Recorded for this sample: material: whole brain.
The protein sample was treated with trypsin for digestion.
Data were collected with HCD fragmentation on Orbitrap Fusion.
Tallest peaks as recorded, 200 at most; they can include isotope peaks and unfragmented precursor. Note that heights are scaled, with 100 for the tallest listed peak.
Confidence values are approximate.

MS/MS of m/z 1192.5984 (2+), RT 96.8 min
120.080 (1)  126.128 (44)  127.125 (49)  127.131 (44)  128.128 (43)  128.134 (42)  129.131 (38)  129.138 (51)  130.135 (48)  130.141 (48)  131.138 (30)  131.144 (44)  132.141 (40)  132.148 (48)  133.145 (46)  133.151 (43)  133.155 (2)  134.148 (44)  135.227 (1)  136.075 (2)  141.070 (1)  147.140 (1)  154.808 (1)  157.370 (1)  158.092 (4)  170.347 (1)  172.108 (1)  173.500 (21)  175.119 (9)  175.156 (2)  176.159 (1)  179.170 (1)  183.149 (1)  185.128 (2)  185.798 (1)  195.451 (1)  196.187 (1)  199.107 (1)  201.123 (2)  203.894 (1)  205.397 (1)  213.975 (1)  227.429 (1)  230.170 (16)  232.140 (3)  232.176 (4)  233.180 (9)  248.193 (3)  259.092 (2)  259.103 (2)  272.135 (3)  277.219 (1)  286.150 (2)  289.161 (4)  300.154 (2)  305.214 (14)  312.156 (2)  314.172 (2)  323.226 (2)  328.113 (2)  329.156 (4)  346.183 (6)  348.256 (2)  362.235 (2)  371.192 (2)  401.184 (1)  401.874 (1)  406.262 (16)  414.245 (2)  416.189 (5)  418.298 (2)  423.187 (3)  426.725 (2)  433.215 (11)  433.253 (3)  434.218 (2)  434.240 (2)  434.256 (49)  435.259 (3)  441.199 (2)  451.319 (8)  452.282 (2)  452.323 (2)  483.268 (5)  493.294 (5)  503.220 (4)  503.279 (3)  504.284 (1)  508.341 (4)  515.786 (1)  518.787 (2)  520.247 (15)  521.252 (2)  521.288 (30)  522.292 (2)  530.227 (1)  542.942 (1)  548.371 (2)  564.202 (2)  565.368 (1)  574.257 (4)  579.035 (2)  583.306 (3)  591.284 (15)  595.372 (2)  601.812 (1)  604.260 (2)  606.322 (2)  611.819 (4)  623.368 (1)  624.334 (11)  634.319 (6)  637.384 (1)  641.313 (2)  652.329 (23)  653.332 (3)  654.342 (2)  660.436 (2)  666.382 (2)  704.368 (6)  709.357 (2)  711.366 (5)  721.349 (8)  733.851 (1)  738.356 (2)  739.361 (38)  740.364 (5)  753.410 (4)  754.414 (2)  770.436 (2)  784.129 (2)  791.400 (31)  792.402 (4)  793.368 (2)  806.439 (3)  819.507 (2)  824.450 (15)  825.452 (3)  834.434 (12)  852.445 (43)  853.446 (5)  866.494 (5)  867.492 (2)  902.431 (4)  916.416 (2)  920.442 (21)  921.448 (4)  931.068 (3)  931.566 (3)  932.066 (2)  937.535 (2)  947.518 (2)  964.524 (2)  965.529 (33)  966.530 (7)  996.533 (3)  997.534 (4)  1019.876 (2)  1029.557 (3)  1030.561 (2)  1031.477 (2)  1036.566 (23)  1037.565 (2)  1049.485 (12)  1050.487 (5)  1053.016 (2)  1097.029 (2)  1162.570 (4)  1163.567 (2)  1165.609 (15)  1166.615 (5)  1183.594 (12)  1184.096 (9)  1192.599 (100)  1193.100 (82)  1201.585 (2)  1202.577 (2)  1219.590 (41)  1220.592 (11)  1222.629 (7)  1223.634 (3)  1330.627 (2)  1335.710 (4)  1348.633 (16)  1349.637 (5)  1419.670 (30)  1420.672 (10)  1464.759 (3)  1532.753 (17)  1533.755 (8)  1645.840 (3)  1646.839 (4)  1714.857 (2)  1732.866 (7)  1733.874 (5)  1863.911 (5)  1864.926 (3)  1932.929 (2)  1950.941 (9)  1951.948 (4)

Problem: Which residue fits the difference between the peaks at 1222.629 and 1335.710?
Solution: The spacing comes out at 113.081. That corresponds to leucine or isoleucine (L/I), residue mass 113.084.

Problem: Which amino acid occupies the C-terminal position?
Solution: Arginine, i.e. R.

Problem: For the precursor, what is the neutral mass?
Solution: Neutral mass: 2383.182 Da; formula: (m/z − 1.00728) × 2.

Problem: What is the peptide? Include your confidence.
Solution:
1. [TMTpro]-ESMSLLAEGLEESLASSGGGR (99%)

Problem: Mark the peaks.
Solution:
- precursor++, 1192.599
- precursor++ isotope, 1193.100
- reporter ion, 129.138
- reporter ion, 127.125
- b1, 434.256
- reporter ion, 130.135
- reporter ion, 130.141
- reporter ion, 132.148
- reporter ion, 133.145
- reporter ion, 131.144
- reporter ion, 126.128
- reporter ion, 127.131
- reporter ion, 134.148
- b5, 852.445
- reporter ion, 128.128
- reporter ion, 133.151
- reporter ion, 128.134
- y13, 1219.590
- reporter ion, 132.141
- b4, 739.361
- reporter ion, 129.131
- b6, 965.529
- y9, 791.400
- y15, 1419.670
- reporter ion, 131.138
- b2, 521.288
- b3, 652.329
- b7, 1036.566
- y10, 920.442
- y16, 1532.753
- a1, 406.262
- y14, 1348.633
- b8, 1165.609
- a5, 824.450
- y7, 591.284
- y6, 520.247
- intact tag, 305.214
- b5-H2O, 834.434
- y11, 1049.485
- precursor-H2O++, 1183.594
- a3, 624.334
- y5, 433.215
- y13 isotope, 1220.592
- y15 isotope, 1420.672
- precursor-H2O++ isotope, 1184.096
- y1, 175.119
- y20, 1950.941
- b4-H2O, 721.349
- y16 isotope, 1533.755
- b9, 1222.629
- y18, 1732.866
- b6 isotope, 966.530
- b3-H2O, 634.319
- y8, 704.368
- y4, 346.183
- a4, 711.366
- b5 isotope, 853.446
- a2, 493.294
- y5-NH3, 416.189
- y19, 1863.911
- y18 isotope, 1733.874
- y11 isotope, 1050.487
- b4 isotope, 740.364
- b8 isotope, 1166.615
- y14 isotope, 1349.637
- y9 isotope, 792.402
- y10 isotope, 921.448
- y17 isotope, 1646.839
- y12, 1162.570
- y6-NH3, 503.220
- y20 isotope, 1951.948
- y10-H2O, 902.431
- y4-NH3, 329.156
- y1-NH3, 158.092
- y7-NH3, 574.257
- y3, 289.161
- b10, 1335.710
- b1 isotope, 435.259
- b11, 1464.759
- a5 isotope, 825.452
- b2-H2O, 503.279
- y2, 232.140
- y17, 1645.840
- y19 isotope, 1864.926
- y3-NH3, 272.135
- b9 isotope, 1223.634
- b3 isotope, 653.332
- y14-H2O, 1330.627
- a6, 937.535
- y13-H2O, 1201.585
- y20-H2O, 1932.929
- reporter ion, 133.155
- int. SGGG, 259.103
- y11-H2O, 1031.477
- y12 isotope, 1163.567
- int. LAE, 314.172
- b7 isotope, 1037.565
- y18-H2O, 1714.857
- int. EGL, 300.154
- int. EE, 259.092
- int. SL, 201.123
- int. LA, 185.128
- y5 isotope, 434.218
- y6 isotope, 521.252
- b2 isotope, 522.292
- b6-H2O, 947.518
- int. LAEG, 371.192
- b2-H2O isotope, 504.284